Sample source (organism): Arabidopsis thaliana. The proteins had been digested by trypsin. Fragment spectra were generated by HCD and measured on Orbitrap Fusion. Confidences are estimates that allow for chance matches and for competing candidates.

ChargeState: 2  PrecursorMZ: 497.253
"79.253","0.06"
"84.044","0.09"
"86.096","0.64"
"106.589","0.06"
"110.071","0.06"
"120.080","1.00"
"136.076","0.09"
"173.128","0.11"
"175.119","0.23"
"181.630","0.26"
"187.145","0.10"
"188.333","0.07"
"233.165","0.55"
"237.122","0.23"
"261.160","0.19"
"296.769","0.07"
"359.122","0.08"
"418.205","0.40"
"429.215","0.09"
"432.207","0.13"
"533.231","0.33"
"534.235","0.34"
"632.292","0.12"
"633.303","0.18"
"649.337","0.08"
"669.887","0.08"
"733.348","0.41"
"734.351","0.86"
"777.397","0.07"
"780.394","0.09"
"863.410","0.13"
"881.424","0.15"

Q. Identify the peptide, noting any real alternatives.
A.
* LFTVDGGER, probability 99%

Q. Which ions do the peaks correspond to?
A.
84.044	immonium E-H2O
86.096	immonium L/I
120.080	immonium F
175.119	y1
233.165	a2
261.160	b2
359.122	int. DGGE
418.205	y4
533.231	y5
733.348	y7

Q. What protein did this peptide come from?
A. Prohibitin-3, mitochondrial (PHB3, O04331), residues 32 to 40.

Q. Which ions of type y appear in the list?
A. y1, y4, y5 and y7.